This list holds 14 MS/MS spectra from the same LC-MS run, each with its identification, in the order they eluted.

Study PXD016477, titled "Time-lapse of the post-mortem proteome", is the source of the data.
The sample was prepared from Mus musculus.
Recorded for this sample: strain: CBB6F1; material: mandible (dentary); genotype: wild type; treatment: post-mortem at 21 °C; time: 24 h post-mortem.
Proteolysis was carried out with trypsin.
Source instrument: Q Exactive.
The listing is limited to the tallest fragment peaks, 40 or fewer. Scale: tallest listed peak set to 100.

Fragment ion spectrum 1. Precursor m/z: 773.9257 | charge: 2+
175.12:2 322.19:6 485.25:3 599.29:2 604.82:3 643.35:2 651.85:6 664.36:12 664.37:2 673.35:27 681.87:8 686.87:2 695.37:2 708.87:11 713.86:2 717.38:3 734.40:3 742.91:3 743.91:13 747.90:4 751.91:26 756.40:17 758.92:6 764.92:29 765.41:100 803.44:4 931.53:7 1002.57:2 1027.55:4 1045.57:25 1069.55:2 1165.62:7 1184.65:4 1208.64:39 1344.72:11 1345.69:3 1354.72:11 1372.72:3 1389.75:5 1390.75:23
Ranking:
  LAHYNKRSTITSR - 99%
Order not fixed by the main ion series: K6-R7, S8-I10
Matched peaks:
  765.41 prec-NH3²⁺
  1208.64 y10-NH3
  764.92 prec-H2O²⁺
  673.35 y11-NH3²⁺
  1045.57 y9-NH3
  1344.72 y11-H2O
  708.87 y12-NH3²⁺
  1354.72 b12-H2O
  681.87 y11²⁺
  931.53 y8-NH3
  322.19 b3
  1184.65 b10
  803.44 y7-NH3
  1372.72 b12
  717.38 y12²⁺
  1345.69 y11-NH3
  485.25 b4
  604.82 y10-NH3²⁺
  599.29 b5
  175.12 y1
  686.87 b12²⁺
  643.35 b11²⁺
  664.37 y6

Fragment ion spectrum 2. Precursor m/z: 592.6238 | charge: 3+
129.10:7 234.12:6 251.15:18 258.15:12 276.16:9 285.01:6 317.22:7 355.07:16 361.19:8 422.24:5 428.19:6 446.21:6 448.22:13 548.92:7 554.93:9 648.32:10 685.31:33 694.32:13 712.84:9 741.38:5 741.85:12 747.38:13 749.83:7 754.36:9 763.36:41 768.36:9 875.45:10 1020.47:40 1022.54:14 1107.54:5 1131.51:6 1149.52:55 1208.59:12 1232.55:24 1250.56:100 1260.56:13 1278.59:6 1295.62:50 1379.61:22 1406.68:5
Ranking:
  LHTESGEFSRQLDEK - 99%
Protein's organism: Mus musculus | Order not fixed by the main ion series: G6-D13, E14-K15
Matched peaks:
  1295.62 y11
  763.36 y13²⁺
  251.15 b2
  258.15 y2-H2O
  1208.59 y10
  741.85 b13-H2O²⁺
  648.32 y11²⁺
  754.36 y13-H2O²⁺
  276.16 y2
  712.84 y12²⁺
  554.93 y14³⁺
  129.10 y1-H2O
  1278.59 y11-NH3

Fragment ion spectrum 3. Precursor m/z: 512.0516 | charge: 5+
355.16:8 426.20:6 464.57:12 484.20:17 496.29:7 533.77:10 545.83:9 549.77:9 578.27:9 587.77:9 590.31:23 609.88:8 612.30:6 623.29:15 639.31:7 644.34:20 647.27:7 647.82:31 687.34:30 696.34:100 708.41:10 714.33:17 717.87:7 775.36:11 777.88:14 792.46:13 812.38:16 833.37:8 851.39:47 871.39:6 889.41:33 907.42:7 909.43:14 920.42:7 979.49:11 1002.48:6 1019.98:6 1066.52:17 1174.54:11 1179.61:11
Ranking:
  LNYKPQEEYPDLSKHNNHMAK - 90%
Protein's organism: Mus musculus | Order not fixed by the main ion series: L1-E8, N16-K21
Matched peaks:
  696.34 y12²⁺
  851.39 y7
  647.82 y11²⁺
  687.34 y12-H2O²⁺
  590.31 y10²⁺
  484.20 internal PQEE
  1066.52 y9
  714.33 y6
  623.29 b10-NH3²⁺
  777.88 y13²⁺
  464.57 y12³⁺
  1179.61 y10
  979.49 y8
  533.77 y9²⁺
  355.16 internal PQE
  639.31 y11-NH3²⁺
  647.27 internal PQEEY
  1002.48 b8
  426.20 y7²⁺

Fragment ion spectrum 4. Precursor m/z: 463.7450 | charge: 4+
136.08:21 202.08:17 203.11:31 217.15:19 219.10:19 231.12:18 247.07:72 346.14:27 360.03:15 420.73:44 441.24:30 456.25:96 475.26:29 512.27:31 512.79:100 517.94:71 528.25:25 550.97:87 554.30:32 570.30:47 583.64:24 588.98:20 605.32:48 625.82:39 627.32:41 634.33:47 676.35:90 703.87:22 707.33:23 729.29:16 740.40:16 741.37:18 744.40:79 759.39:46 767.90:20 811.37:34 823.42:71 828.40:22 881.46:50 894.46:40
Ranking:
  SNVQRQDIAFAYQRR - 99%
Protein's organism: Mus musculus | Order not fixed by the main ion series: F10-R15
Matched peaks:
  512.79 y8²⁺
  456.25 y7²⁺
  676.35 y5-NH3
  550.97 y13³⁺
  823.42 y6-NH3
  517.94 y12³⁺
  605.32 y4-NH3
  570.30 y9²⁺
  634.33 y10²⁺
  420.73 y6²⁺
  894.46 y7-NH3
  625.82 y10-NH3²⁺
  811.37 b7-NH3
  475.26 y11³⁺
  528.25 internal QRQD
  703.87 y11-NH3²⁺
  828.40 b7
  136.08 imm Y
  767.90 y12-NH3²⁺
  588.98 y14³⁺
  202.08 b2

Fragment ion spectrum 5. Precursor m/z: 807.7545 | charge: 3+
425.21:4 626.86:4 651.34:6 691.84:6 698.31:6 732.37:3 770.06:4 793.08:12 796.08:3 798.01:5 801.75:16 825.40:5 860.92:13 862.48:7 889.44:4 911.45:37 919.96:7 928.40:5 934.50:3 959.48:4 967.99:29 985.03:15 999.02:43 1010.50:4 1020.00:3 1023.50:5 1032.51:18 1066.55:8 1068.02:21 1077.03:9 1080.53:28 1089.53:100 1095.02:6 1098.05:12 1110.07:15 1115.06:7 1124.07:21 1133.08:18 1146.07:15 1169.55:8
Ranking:
  LINELTAQRGRLQTESGEYSR - 90%
Protein's organism: Mus musculus | Order not fixed by the main ion series: N3-L5, T6-R9, G10-R11, L12-Q13, T14-E15, S16-G17, Y19-S20
Matched peaks:
  1089.53 y19-NH3²⁺
  999.02 b18²⁺
  911.45 y16-NH3²⁺
  967.99 y17-NH3²⁺
  1124.07 b20²⁺
  1032.51 y18-NH3²⁺
  801.75 prec-H2O³⁺
  1146.07 y20-NH3²⁺
  860.92 y15-NH3²⁺
  1098.05 y19²⁺
  1169.55 y10
  862.48 b15²⁺
  1115.06 b20-H2O²⁺
  919.96 y16²⁺
  698.31 y6
  691.84 y12²⁺
  928.40 y8
  825.40 y14-NH3²⁺
  770.06 y20³⁺
  626.86 b11²⁺
  425.21 y3
  934.50 b17²⁺
  732.37 y19³⁺

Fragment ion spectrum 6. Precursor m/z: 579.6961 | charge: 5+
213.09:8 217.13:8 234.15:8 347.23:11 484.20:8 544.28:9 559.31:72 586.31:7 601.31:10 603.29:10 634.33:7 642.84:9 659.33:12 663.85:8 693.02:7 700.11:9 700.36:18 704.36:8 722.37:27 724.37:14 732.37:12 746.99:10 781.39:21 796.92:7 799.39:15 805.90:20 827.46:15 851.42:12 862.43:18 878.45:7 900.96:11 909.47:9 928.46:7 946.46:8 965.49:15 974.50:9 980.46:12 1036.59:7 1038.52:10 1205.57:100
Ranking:
  PFGNTHNKFKLNYKPQEEYPDLSK - 90%
Protein's organism: Mus musculus | Order not fixed by the main ion series: P1-K10, N12-Y13, P15-Q16, P20-D21, S23-K24
Matched peaks:
  1205.57 y10
  559.31 y5
  722.37 y6
  781.39 b13²⁺
  805.90 y13²⁺
  862.43 y14²⁺
  965.49 prec³⁺
  724.37 prec⁴⁺
  851.42 y7
  980.46 y8
  347.23 y3
  603.29 y10²⁺
  642.84 b11²⁺
  213.09 internal PD
  484.20 internal PQEE
  234.15 y2
  704.36 y6-H2O
  217.13 a2
  586.31 b10²⁺
  634.33 b11-NH3²⁺

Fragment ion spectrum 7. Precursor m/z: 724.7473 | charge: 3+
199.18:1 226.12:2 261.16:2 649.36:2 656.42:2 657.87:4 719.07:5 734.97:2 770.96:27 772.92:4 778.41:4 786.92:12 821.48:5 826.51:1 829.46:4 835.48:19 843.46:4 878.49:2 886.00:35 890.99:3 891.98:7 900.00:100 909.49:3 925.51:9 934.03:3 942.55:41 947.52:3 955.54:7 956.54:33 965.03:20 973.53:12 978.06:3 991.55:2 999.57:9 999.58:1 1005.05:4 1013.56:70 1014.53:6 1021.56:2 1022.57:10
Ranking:
  IIPRHLQLAIRNDEELNK - 90%
Order not fixed by the main ion series: P3-R11, N12-D13
Matched peaks:
  900.00 b15²⁺
  1013.56 b17²⁺
  956.54 b16²⁺
  770.96 b13²⁺
  835.48 b14²⁺
  973.53 y16²⁺
  719.07 prec-NH3³⁺
  1005.05 b17-NH3²⁺
  890.99 b15-H2O²⁺
  1021.56 y17-NH3²⁺
  261.16 y2
  656.42 b11²⁺
  199.18 a2

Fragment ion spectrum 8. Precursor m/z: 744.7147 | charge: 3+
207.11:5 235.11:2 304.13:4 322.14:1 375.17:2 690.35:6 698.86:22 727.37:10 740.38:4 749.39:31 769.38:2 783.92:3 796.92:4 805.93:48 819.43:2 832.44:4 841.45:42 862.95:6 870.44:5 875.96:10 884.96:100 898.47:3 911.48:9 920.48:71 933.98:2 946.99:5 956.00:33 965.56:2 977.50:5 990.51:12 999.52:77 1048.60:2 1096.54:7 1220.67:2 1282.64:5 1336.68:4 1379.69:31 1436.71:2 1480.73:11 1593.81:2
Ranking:
  SFSAASAITPSVSRTSFSSVSR - 90%
Protein's organism: Mus musculus | Order not fixed by the main ion series: S1-F2, P10-R14, S16-R22
Matched peaks:
  884.96 y17²⁺
  999.52 y20²⁺
  920.48 y18²⁺
  805.93 y15²⁺
  841.45 y16²⁺
  956.00 y19²⁺
  1379.69 y13-NH3
  749.39 y14²⁺
  698.86 y13²⁺
  990.51 y20-H2O²⁺
  1480.73 y14-NH3
  875.96 y17-H2O²⁺
  911.48 y18-H2O²⁺
  1096.54 y10-NH3
  690.35 y13-NH3²⁺
  1282.64 y12-NH3
  207.11 a2
  870.44 y8
  946.99 y19-H2O²⁺
  796.92 y15-H2O²⁺
  740.38 y14-H2O²⁺
  832.44 y16-H2O²⁺
  304.13 b3-H2O
  375.17 b4-H2O
  235.11 b2
  769.38 y7
  322.14 b3

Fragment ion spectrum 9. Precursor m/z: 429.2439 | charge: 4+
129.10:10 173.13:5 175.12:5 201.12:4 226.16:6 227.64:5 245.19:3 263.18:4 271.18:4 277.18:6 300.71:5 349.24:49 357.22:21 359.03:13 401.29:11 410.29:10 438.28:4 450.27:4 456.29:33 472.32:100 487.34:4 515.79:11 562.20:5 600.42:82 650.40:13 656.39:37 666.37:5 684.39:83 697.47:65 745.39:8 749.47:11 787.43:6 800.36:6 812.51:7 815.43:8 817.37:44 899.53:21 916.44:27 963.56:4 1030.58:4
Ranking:
  TVRVPMMSDPKAILR - 99%
Protein's organism: Mus musculus | Order not fixed by the main ion series: T1-R3
Matched peaks:
  472.32 y4
  684.39 b6
  600.42 y5
  697.47 y6
  349.24 y6²⁺
  656.39 a6
  456.29 b4
  899.53 y8
  357.22 b3
  401.29 y3
  515.79 y9²⁺
  815.43 b7
  812.51 y7
  787.43 a7
  226.16 internal PK
  277.18 b5²⁺
  173.13 a2
  175.12 y1
  666.37 b6-H2O
  300.71 y5²⁺
  562.20 internal PMMSD
  438.28 b4-H2O
  1030.58 y9
  450.27 y8²⁺
  271.18 y2-NH3

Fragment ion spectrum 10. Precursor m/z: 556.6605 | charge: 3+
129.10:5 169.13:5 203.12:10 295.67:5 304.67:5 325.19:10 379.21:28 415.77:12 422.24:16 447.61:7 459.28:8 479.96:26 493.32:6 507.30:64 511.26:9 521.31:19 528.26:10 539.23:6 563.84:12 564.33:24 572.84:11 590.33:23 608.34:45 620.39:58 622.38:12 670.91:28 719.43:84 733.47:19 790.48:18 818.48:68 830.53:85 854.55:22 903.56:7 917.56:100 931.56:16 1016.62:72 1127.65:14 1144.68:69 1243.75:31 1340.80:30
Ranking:
  MVPPVQVSPLIKFGR - 99%
Protein's organism: Mus musculus | Order not fixed by the main ion series: M1-V2, F13-R15
Matched peaks:
  917.56 y8
  830.53 y7
  719.43 y13²⁺
  1016.62 y9
  1144.68 y10
  507.30 y4
  620.39 y5
  608.34 internal PPVQVS
  1243.75 y11
  1340.80 y12
  670.91 y12²⁺
  379.21 y3
  479.96 y13³⁺
  564.33 y10-NH3²⁺
  521.31 internal PPVQV
  733.47 y6
  422.24 internal PPVQ
  1127.65 y10-NH3
  415.77 y7²⁺
  563.84 y10-H2O²⁺
  622.38 y11²⁺
  572.84 y10²⁺
  325.19 internal PVQ
  203.12 a2
  459.28 y8²⁺
  447.61 y12³⁺

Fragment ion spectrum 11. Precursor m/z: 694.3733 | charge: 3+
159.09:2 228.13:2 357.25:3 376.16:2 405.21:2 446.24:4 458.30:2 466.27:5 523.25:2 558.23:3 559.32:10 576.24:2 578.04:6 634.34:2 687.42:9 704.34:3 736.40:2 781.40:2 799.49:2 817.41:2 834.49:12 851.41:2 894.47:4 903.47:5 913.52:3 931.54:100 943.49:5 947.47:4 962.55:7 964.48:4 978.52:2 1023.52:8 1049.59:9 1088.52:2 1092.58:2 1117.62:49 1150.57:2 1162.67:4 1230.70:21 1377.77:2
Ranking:
  FKEANNFLWPFKLSSPR - 99%
Protein's organism: Mus musculus | Order not fixed by the main ion series: F1-K2, A4-N6, S14-R17
Matched peaks:
  931.54 y8
  1117.62 y9
  1230.70 y10
  834.49 y7
  559.32 y5
  687.42 y6
  903.47 y15²⁺
  466.27 y8²⁺
  446.24 y4
  894.47 y15-H2O²⁺
  947.47 b8-NH3
  704.34 b6
  913.52 y8-H2O
  159.09 imm W
  851.41 b7
  1377.77 y11
  1150.57 b9
  405.21 b3
  376.16 internal NNF

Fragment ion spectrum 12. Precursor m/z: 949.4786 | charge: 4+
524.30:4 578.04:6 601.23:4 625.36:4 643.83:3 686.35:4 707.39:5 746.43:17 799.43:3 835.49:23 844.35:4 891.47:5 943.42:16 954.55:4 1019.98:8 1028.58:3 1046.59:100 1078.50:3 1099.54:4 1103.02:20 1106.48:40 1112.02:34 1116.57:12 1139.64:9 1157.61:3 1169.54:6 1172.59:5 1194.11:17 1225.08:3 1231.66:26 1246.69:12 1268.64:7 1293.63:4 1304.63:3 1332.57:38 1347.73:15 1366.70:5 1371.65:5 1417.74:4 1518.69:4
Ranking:
  PDSWDKDVYPEPPSRTPAPSPQTSLPNPITYLTK - 90%
Protein's organism: Mus musculus | Order not fixed by the main ion series: P1-D5, K6-D7, P10-E11, P12-A18, P19-S20, P21-L25, P26-N27, P28-I29, T30-K34
Matched peaks:
  1046.59 y9
  1106.48 b9
  1332.57 b11
  1112.02 b20²⁺
  835.49 y7
  1103.02 b20-H2O²⁺
  943.42 b8
  1019.98 b18²⁺
  1417.74 y26-H2O²⁺
  844.35 b7
  601.23 b5
  625.36 y5
  686.35 internal PNPITY
  1028.58 y9-H2O

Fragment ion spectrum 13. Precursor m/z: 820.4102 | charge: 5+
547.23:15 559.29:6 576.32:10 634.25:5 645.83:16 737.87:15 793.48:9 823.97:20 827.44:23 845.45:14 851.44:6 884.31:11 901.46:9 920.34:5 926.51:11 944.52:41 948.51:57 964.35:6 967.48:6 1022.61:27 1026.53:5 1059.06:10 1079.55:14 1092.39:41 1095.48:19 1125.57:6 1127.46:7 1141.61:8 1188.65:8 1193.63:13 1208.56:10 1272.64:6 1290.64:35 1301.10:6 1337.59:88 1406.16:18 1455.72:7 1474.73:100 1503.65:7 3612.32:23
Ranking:
  KIGYNPATVPFVPISGWHGDNMLEPSPNMPWFKGWK - 90%
Protein's organism: Mus musculus | Order not fixed by the main ion series: K1-N5, P6-T8, P10-F11, P13-I14, S15-E24, P25-S26, P27-N28, P30-K36
Matched peaks:
  1474.73 y12
  948.51 y7
  944.52 b9
  1290.64 y10
  827.44 b8-H2O
  1406.16 y24²⁺
  645.83 y10²⁺
  737.87 y12²⁺
  845.45 b8
  1079.55 y8
  926.51 b9-H2O
  576.32 b5
  1188.65 b11
  1455.72 y25²⁺
  1301.10 y22²⁺
  559.29 b5-NH3

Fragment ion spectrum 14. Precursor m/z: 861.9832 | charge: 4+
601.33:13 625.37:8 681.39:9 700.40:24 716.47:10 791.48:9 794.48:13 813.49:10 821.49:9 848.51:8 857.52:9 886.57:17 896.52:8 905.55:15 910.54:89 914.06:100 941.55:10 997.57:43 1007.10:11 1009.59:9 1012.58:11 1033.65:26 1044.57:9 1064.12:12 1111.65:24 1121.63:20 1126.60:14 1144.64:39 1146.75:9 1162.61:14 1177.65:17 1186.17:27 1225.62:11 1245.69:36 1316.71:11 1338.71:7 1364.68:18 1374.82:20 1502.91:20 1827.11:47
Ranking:
  LALQAQPVPDELVTKLLGNQATFSPIVTVEPR - 90%
Protein's organism: Mus musculus | Order not fixed by the main ion series: L1-Q6, P7-V8, P9-E11, L12-Q20, T28-R32
Matched peaks:
  910.54 y8
  997.57 y9
  1144.64 y10
  1245.69 y11
  700.40 y6
  1162.61 b11
  601.33 y5
  1316.71 y12
  813.49 y7
  821.49 b8
  625.37 b6